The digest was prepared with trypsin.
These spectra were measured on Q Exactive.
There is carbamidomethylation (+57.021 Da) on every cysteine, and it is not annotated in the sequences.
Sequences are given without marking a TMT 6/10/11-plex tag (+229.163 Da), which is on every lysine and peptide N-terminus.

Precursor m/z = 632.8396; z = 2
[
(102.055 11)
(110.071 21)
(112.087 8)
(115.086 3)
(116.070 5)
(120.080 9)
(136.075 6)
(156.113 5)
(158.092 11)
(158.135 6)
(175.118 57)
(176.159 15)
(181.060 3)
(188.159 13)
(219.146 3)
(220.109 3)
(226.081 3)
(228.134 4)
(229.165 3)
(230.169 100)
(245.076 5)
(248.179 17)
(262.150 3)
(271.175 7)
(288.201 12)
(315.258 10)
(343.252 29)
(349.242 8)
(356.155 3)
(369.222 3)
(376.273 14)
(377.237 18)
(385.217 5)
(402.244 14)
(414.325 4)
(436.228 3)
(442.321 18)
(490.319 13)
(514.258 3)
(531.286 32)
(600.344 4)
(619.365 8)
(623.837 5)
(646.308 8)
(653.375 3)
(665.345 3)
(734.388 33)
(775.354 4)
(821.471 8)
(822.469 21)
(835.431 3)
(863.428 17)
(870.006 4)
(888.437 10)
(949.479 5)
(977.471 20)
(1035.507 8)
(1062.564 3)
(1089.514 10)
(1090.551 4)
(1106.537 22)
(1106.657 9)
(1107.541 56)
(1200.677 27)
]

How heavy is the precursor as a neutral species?
Result 1263.665 Da; calc: (m/z − 1.00728) × 2.

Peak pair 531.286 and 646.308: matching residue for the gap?
The spacing comes out at 115.022. That corresponds to aspartate (D), residue mass 115.027.

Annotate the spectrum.
y1 +R = 175.118 | y2 +I = 288.201 | y3 +N = 402.244 | y4 +E = 531.286 | y5 +D = 646.308 | y6 +E = 775.354 | y7 +I = 888.437 | b1 +F = 377.237 | b2 +I = 490.319 | b3 +E = 619.365 | b4 +D = 734.388 | b5 +E = 863.428 | b6 +N = 977.471 | b7 +I = 1090.551 | y1-NH3 = 158.092 | y2-NH3 = 271.175 | y3-NH3 = 385.217 | y4-NH3 = 514.258 | a1 = 349.242 | a5 = 835.431 | a6 = 949.479 | a7 = 1062.564 | precursor-H2O++ = 623.837 | Imm-E = 102.055 | Imm-R-NH3 = 112.087 | Imm-F = 120.080 | tag ion = 230.169

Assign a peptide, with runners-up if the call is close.
FIEDENIR (prob. 99%)

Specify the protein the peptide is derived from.
Calponin-homology (CH) domain-containing protein (NEMVEDRAFT_v1g239614, A7RNL3), residues 434 to 441.